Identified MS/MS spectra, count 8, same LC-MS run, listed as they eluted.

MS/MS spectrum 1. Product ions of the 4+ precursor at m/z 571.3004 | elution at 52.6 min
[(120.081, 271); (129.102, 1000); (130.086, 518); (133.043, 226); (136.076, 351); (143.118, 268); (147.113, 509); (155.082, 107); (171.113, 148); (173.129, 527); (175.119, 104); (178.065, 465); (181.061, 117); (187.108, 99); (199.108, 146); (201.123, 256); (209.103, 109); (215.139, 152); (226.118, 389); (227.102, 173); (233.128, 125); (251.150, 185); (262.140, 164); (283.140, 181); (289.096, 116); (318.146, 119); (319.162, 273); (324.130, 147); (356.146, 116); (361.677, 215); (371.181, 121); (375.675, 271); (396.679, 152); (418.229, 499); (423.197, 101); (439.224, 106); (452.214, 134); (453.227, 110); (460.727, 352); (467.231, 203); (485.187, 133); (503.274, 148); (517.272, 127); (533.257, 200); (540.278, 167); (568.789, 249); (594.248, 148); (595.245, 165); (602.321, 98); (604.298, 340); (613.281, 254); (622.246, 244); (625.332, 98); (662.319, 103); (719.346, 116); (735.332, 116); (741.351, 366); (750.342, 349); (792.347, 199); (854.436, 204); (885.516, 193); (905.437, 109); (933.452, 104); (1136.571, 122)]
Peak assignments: 147.11 -> y1 | 262.14 -> y2 | 319.16 -> y3 | 418.23 -> y4 | 533.26 -> y5 | 604.30 -> y6 | 741.35 -> y7 | 371.18 -> y7^2 | 854.44 -> y8 | 540.28 -> y10^2 | 1136.57 -> y11 | 568.79 -> y11^2 | 625.33 -> y12^2 | 613.28 -> b5 | 750.34 -> b6 | 375.68 -> b6^2 | 460.73 -> b8^2 | 517.27 -> b9^2 | 602.32 -> b11^2 | 129.10 -> y1-H2O | 130.09 -> y1-NH3 | 452.21 -> b8-NH3^2 | 283.14 -> internal GPQ | 324.13 -> internal HAD | 356.15 -> internal PEE | 423.20 -> internal HADV | 485.19 -> internal PEEE | 622.25 -> internal PEEEH | 735.33 -> internal PEEEHL
ID: KPEEEHLGILGPQLHADVGDK (firm)
Calculated mass: 2281.1703 Da

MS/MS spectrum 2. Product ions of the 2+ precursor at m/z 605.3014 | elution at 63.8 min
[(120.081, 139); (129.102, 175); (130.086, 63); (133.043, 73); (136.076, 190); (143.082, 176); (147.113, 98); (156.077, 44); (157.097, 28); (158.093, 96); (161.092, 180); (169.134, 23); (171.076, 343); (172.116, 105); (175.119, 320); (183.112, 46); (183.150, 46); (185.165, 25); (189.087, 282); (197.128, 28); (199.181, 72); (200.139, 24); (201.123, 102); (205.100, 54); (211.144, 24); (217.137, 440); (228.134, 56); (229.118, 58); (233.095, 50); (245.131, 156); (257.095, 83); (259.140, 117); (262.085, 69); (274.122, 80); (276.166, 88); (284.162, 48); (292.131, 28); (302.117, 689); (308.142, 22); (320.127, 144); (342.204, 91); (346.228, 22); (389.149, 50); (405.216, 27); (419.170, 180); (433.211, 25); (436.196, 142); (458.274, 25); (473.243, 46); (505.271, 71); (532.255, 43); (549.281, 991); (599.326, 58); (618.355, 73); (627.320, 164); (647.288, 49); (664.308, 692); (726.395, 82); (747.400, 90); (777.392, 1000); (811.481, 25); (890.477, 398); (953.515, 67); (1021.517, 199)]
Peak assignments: 175.12 -> y1 | 276.17 -> y2 | 436.20 -> y3 | 549.28 -> y4 | 664.31 -> y5 | 777.39 -> y6 | 890.48 -> y7 | 1021.52 -> y8 | 189.09 -> b2 | 320.13 -> b3 | 433.21 -> b4 | 158.09 -> y1-NH3 | 259.14 -> y2-NH3 | 419.17 -> y3-NH3 | 532.26 -> y4-NH3 | 171.08 -> b2-H2O | 302.12 -> b3-H2O | 161.09 -> a2 | 292.13 -> a3 | 405.22 -> a4 | 201.12 -> internal LD-CO | 205.10 -> internal TM-CO | 217.14 -> internal MI-CO | 229.12 -> internal LD | 233.10 -> internal TM | 245.13 -> internal MI | 262.09 -> internal C[+57.0215]T | 274.12 -> internal IC[+57.0215] | 342.20 -> internal ILD | 389.15 -> internal DIC[+57.0215] | 473.24 -> internal MILD | 133.04 -> imm(C(cam))
ID: STMILDIC[+57.0215]TR (firm)
Calculated mass: 1208.5893 Da

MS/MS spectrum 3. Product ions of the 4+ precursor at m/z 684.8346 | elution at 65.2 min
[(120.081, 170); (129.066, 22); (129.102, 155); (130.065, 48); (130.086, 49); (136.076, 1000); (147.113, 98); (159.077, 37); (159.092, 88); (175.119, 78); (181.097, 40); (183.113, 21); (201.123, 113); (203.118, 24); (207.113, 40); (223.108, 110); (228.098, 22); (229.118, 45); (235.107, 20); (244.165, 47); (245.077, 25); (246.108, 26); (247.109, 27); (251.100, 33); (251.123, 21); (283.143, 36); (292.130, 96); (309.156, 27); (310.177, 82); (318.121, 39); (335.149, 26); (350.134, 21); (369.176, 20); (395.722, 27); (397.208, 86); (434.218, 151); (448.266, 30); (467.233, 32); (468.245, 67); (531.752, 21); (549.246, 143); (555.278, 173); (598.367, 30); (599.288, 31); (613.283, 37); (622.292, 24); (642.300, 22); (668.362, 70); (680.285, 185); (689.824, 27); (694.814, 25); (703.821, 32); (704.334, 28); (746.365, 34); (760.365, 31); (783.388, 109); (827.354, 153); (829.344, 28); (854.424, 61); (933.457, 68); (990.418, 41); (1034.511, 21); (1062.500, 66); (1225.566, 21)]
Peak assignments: 147.11 -> y1 | 310.18 -> y2 | 397.21 -> y3 | 468.25 -> y4 | 555.28 -> y5 | 668.36 -> y6 | 783.39 -> y7 | 854.42 -> y8 | 129.07 -> b2 | 292.13 -> b3 | 622.29 -> b11^2 | 703.82 -> b12^2 | 760.37 -> b13^2 | 129.10 -> y1-H2O | 130.09 -> y1-NH3 | 1225.57 -> b11-H2O | 613.28 -> b11-H2O^2 | 694.81 -> b12-H2O^2 | 159.08 -> internal SA | 183.11 -> internal IS-H2O | 201.12 -> internal IS | 207.11 -> internal AY-CO | 228.10 -> internal SAS-H2O | 229.12 -> internal DL | 235.11 -> internal AY | 245.08 -> internal DE | 246.11 -> internal SAS | 350.13 -> internal YAD | 136.08 -> imm(Y)
ID: GAYQNDEIKHSYIISYADLSASYK (firm)
Calculated mass: 2735.3079 Da
Probable second peptide in the scan: YKRPSWDEYFMDVC[+57.0215]R [z=3] - 175.12 -> y1 | 335.15 -> y2 | 434.22 -> y3 | 448.27 -> b3 | 549.25 -> y4 | 680.29 -> y5 | 827.35 -> y6 | 933.46 -> b7 | 990.42 -> y7 | 1062.50 -> b8

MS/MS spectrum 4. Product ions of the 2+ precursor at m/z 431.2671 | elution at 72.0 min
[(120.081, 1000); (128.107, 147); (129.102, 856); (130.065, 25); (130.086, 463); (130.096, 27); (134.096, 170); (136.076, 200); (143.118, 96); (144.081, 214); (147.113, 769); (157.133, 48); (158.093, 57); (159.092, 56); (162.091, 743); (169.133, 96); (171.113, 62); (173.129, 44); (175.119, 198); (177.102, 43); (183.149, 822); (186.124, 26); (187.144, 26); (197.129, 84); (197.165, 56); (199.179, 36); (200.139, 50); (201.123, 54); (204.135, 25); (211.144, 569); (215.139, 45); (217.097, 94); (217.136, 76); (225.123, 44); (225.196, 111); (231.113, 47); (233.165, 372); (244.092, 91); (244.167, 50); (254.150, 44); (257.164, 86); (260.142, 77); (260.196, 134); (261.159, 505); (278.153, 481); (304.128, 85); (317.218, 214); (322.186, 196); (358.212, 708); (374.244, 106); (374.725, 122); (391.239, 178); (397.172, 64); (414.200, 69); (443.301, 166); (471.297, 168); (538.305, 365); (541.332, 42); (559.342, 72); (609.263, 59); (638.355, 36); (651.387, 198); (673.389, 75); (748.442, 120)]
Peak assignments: 147.11 -> y1 | 260.20 -> y2 | 391.24 -> y3 | 538.31 -> y4 | 651.39 -> y5 | 748.44 -> y6 | 374.73 -> y6^2 | 211.14 -> b2 | 471.30 -> b4 | 129.10 -> y1-H2O | 130.09 -> y1-NH3 | 183.15 -> a2 | 443.30 -> a4 | 358.21 -> internal PLF | 120.08 -> imm(F)
ID: IPLFMIK (firm)
Calculated mass: 860.5194 Da

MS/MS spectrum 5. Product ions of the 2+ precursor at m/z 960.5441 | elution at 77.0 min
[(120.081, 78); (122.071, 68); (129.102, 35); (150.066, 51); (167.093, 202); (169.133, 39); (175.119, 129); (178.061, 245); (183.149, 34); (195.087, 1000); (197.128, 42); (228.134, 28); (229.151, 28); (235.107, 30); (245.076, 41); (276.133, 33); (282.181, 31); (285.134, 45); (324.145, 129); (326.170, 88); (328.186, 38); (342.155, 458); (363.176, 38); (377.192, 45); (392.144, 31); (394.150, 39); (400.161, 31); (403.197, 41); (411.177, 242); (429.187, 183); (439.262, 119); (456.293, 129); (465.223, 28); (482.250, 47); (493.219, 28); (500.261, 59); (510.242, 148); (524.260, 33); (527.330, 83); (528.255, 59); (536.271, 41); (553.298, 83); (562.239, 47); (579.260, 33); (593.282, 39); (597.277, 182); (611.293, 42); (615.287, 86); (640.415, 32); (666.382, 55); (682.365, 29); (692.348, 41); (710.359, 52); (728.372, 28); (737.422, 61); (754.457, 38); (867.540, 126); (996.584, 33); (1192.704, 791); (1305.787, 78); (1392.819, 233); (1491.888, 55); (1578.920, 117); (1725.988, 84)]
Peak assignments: 175.12 -> y1 | 456.29 -> y4 | 527.33 -> y5 | 640.42 -> y6 | 754.46 -> y7 | 867.54 -> y8 | 996.58 -> y9 | 1192.70 -> y11 | 1305.79 -> y12 | 1392.82 -> y13 | 1491.89 -> y14 | 1578.92 -> y15 | 1725.99 -> y16 | 195.09 -> b2 | 342.16 -> b3 | 429.19 -> b4 | 528.26 -> b5 | 615.29 -> b6 | 728.37 -> b7 | 439.26 -> y4-NH3 | 737.42 -> y7-NH3 | 324.15 -> b3-H2O | 411.18 -> b4-H2O | 510.24 -> b5-H2O | 597.28 -> b6-H2O | 710.36 -> b7-H2O | 167.09 -> a2 | 500.26 -> a5 | 169.13 -> internal PV-CO | 197.13 -> internal PV | 228.13 -> internal LN | 235.11 -> internal FS | 282.18 -> internal IAP | 285.13 -> internal HF | 326.17 -> internal PVE | 553.30 -> internal PVELN | 666.38 -> internal PVELNI | 120.08 -> imm(F)
ID: GHFSVSIPVELNIAPIAR (good)
Calculated mass: 1919.0629 Da

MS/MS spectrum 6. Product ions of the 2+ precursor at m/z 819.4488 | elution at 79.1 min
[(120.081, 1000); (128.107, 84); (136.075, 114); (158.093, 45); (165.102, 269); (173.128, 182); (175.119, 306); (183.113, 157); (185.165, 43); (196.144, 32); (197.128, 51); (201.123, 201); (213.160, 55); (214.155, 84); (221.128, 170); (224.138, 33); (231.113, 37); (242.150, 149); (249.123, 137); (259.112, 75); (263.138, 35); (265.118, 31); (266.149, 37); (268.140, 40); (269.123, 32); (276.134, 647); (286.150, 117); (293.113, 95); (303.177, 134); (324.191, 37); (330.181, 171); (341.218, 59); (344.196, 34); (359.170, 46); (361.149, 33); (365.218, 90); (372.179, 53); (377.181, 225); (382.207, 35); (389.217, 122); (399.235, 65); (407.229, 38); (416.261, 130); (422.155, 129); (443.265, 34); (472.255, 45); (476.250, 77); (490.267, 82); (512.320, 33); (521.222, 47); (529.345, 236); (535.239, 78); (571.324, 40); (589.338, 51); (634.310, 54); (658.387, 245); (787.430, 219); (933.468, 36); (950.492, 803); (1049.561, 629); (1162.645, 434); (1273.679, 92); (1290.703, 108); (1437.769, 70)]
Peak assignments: 175.12 -> y1 | 303.18 -> y2 | 416.26 -> y3 | 529.35 -> y4 | 658.39 -> y5 | 787.43 -> y6 | 950.49 -> y7 | 1049.56 -> y8 | 1162.65 -> y9 | 1290.70 -> y10 | 1437.77 -> y11 | 201.12 -> b2 | 476.25 -> b4 | 589.34 -> b5 | 158.09 -> y1-NH3 | 286.15 -> y2-NH3 | 399.24 -> y3-NH3 | 512.32 -> y4-NH3 | 933.47 -> y7-NH3 | 1273.68 -> y10-NH3 | 183.11 -> b2-H2O | 330.18 -> b3-H2O | 571.32 -> b5-H2O | 173.13 -> a2 | 185.17 -> internal LV-CO | 213.16 -> internal LV | 214.16 -> internal QL-CO | 221.13 -> internal TF-CO | 231.11 -> internal TF-H2O | 242.15 -> internal QL | 249.12 -> internal TF | 263.14 -> internal VY | 265.12 -> internal YE-CO | 276.13 -> internal FQ | 293.11 -> internal YE | 341.22 -> internal QLV | 359.17 -> internal TFQ-H2O | 372.18 -> internal EEL | 377.18 -> internal TFQ | 389.22 -> internal FQL | 422.16 -> internal YEE | 490.27 -> internal TFQL | 521.22 -> internal VYEE | 535.24 -> internal YEEL | 120.08 -> imm(F) | 136.08 -> imm(Y)
ID: VTFQLVYEELLQR (firm)
Calculated mass: 1636.8825 Da

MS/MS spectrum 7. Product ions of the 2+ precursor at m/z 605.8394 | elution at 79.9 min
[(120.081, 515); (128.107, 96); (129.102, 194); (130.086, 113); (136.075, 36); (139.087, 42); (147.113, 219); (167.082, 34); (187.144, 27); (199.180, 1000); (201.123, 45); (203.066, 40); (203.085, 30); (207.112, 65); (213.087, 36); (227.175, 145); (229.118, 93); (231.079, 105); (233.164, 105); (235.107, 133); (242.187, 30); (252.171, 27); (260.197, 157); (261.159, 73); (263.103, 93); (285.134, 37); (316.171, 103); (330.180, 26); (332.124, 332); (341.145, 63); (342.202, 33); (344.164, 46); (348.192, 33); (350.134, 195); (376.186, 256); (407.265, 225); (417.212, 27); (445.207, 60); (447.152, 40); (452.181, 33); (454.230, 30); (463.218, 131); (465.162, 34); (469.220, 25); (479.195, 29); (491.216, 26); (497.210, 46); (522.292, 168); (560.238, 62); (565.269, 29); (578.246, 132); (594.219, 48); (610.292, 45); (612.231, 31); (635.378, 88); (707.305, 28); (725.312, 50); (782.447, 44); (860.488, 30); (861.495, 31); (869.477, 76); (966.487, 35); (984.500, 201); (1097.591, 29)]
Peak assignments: 147.11 -> y1 | 260.20 -> y2 | 407.27 -> y3 | 522.29 -> y4 | 635.38 -> y5 | 782.45 -> y6 | 869.48 -> y7 | 984.50 -> y8 | 1097.59 -> y9 | 227.18 -> b2 | 342.20 -> b3 | 129.10 -> y1-H2O | 130.09 -> y1-NH3 | 242.19 -> y2-H2O | 966.49 -> y8-H2O | 199.18 -> a2 | 201.12 -> internal ID-CO | 203.07 -> internal DS | 207.11 -> internal SF-CO | 229.12 -> internal ID | 233.16 -> internal FI-CO | 235.11 -> internal SF | 261.16 -> internal FI | 263.10 -> internal DF | 330.18 -> internal SFI-H2O | 332.12 -> internal DSF-H2O | 348.19 -> internal SFI | 350.13 -> internal DSF | 376.19 -> internal FID | 463.22 -> internal IDSF | 120.08 -> imm(F)
ID: LIDSFIDFLK (firm)
Calculated mass: 1209.6645 Da

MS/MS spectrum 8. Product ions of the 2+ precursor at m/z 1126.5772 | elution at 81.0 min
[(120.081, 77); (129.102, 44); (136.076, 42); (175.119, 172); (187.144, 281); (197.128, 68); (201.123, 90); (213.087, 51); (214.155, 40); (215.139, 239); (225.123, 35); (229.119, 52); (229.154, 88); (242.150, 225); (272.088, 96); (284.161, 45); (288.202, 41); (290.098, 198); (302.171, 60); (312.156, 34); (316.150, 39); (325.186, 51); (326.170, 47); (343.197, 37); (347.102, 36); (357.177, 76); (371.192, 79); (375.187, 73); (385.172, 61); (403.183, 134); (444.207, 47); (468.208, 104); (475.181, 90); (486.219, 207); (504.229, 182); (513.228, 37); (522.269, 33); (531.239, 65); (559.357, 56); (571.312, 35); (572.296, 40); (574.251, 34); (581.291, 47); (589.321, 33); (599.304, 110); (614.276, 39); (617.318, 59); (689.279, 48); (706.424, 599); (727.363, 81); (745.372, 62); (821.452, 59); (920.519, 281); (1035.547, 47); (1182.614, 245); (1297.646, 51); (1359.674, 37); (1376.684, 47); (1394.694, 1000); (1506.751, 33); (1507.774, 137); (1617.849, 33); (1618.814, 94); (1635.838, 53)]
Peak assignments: 175.12 -> y1 | 288.20 -> y2 | 559.36 -> y5 | 706.42 -> y6 | 821.45 -> y7 | 920.52 -> y8 | 1035.55 -> y9 | 1182.61 -> y10 | 1297.65 -> y11 | 1394.69 -> y12 | 1507.77 -> y13 | 1635.84 -> y14 | 215.14 -> b2 | 302.17 -> b3 | 504.23 -> b5 | 617.32 -> b6 | 745.37 -> b7 | 1376.68 -> y12-H2O | 1618.81 -> y14-NH3 | 197.13 -> b2-H2O | 284.16 -> b3-H2O | 371.19 -> b4-H2O | 486.22 -> b5-H2O | 599.30 -> b6-H2O | 727.36 -> b7-H2O | 187.14 -> a2 | 589.32 -> a6 | 201.12 -> internal LS | 213.09 -> internal PD | 214.16 -> internal IQ-CO | 229.12 -> internal DI | 242.15 -> internal IQ | 272.09 -> internal SSD-H2O | 290.10 -> internal SSD | 316.15 -> internal SDI | 326.17 -> internal IPD | 357.18 -> internal DIQ | 403.18 -> internal LSSD | 444.21 -> internal SDIQ | 475.18 -> internal PDFD | 574.25 -> internal PDFDV | 689.28 -> internal PDFDVD | 120.08 -> imm(F)
ID: TLSSDIQIPDFDVDFGTILR (firm)
Calculated mass: 2251.1372 Da

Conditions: The sample was digested using trypsin. Instrument for these spectra: Q Exactive.